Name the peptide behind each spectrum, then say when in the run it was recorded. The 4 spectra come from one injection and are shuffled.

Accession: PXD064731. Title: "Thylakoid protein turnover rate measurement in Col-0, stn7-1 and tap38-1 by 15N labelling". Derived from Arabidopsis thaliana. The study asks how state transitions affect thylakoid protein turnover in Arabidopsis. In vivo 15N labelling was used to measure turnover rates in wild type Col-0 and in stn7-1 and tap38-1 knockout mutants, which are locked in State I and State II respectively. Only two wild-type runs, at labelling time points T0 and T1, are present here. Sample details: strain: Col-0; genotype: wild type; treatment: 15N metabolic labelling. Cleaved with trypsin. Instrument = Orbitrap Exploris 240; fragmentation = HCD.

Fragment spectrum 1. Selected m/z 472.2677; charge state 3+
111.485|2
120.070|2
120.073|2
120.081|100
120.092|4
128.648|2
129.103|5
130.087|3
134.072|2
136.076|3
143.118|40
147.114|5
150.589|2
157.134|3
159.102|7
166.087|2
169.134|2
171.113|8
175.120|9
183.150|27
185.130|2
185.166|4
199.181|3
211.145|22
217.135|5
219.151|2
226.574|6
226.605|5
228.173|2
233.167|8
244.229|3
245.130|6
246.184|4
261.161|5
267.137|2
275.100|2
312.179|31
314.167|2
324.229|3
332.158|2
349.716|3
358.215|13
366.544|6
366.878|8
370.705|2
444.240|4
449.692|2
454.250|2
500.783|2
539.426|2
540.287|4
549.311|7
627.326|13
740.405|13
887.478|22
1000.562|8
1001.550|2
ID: GLFPLFLSLDHR [near certain, 99%]
Marked peaks: 175.120 = y1, 312.179 = y2, 540.287 = y4, 627.326 = y5, 314.167 = y5^2+, 740.405 = y6, 370.705 = y6^2+, 887.478 = y7, 444.240 = y7^2+, 1000.562 = y8, 500.783 = y8^2+, 549.311 = y9^2+, 366.544 = y9^3+, 171.113 = b2, 143.118 = a2, 183.150 = int PL-CO, 211.145 = int PL, 217.135 = int FP-CO, 233.167 = int LF-CO, 245.130 = int FP, 261.161 = int LF, 358.215 = int LFP, 120.081 = F immonium, 366.878 = y9^3+ M+1
tR = 70.1 min

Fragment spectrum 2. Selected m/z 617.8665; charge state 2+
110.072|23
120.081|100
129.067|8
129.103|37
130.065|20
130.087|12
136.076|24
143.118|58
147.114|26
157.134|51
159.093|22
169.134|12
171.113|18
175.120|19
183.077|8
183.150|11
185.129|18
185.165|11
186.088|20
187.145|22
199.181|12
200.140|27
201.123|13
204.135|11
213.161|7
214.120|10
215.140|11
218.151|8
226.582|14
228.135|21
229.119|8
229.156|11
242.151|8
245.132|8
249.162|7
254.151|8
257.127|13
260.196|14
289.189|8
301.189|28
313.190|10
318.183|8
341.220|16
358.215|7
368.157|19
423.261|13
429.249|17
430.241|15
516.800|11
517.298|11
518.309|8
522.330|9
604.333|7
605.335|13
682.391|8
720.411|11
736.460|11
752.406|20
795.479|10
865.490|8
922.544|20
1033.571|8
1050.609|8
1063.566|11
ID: ALQWTLVYLK [near certain, 99%]
Marked peaks: 147.114 = y1, 260.196 = y2, 423.261 = y3, 522.330 = y4, 736.460 = y6, 922.544 = y7, 1050.609 = y8, 185.129 = b2, 313.190 = b3, 129.103 = y1-H2O, 130.087 = y1-NH3, 1033.571 = y8-NH3, 516.800 = y8-H2O^2+, 517.298 = y8-NH3^2+, 157.134 = a2, 136.076 = Y immonium, 159.093 = W immonium
tR = 62.8 min

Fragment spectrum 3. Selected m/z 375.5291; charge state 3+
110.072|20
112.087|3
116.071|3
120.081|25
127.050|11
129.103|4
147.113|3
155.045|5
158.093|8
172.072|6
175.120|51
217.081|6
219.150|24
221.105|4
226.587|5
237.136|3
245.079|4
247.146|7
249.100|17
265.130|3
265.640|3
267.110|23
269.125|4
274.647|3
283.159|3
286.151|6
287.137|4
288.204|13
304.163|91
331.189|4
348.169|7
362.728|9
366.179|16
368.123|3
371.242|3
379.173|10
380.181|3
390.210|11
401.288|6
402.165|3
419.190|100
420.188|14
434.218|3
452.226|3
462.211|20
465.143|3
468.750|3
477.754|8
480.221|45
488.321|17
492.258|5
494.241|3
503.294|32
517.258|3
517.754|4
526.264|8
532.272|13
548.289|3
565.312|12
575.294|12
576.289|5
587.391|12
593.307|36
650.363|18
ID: EHVNLIDER [near certain, 99%]
Marked peaks: 175.120 = y1, 304.163 = y2, 419.190 = y3, 532.272 = y4, 267.110 = b2, 366.179 = b3, 480.221 = b4, 593.307 = b5, 158.093 = y1-NH3, 286.151 = y2-H2O, 287.137 = y2-NH3, 402.165 = y3-NH3, 249.100 = b2-H2O, 348.169 = b3-H2O, 462.211 = b4-H2O, 575.294 = b5-H2O, 452.226 = a4, 565.312 = a5, 217.081 = int DE-CO, 237.136 = int HV, 245.079 = int DE, 110.072 = H immonium, 112.087 = R-NH3 immonium
tR = 20.6 min

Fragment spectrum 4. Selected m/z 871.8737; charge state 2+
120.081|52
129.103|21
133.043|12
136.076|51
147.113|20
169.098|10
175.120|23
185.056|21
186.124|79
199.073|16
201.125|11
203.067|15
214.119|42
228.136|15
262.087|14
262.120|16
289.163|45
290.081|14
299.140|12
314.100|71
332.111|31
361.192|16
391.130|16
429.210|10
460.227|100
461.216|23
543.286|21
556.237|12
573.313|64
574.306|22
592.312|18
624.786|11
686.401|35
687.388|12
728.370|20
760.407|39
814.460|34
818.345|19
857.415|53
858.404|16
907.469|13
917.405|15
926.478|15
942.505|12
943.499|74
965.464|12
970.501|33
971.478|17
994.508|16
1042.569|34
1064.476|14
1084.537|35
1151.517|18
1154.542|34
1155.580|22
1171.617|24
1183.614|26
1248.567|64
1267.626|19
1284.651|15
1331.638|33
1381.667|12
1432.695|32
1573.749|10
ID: DSEYPSFVFDDYMK [near certain, 99%]
Marked peaks: 147.113 = y1, 556.237 = y4, 818.345 = y6, 917.405 = y7, 1064.476 = y8, 1151.517 = y9, 1248.567 = y10, 624.786 = y10^2+, 203.067 = b2, 332.111 = b3, 129.103 = y1-H2O, 185.056 = b2-H2O, 314.100 = b3-H2O, 120.081 = F immonium, 136.076 = Y immonium
Apparently also in the isolation window: NVFNLC(+57.02)SFPNLTGMK, charge 2, m/z 871.43; its peaks: 214.119 = b2, 760.407 = y7, 907.469 = y8, 994.508 = y9, 1154.542 = y10, 1267.626 = y11, 1381.667 = y12
tR = 69.6 min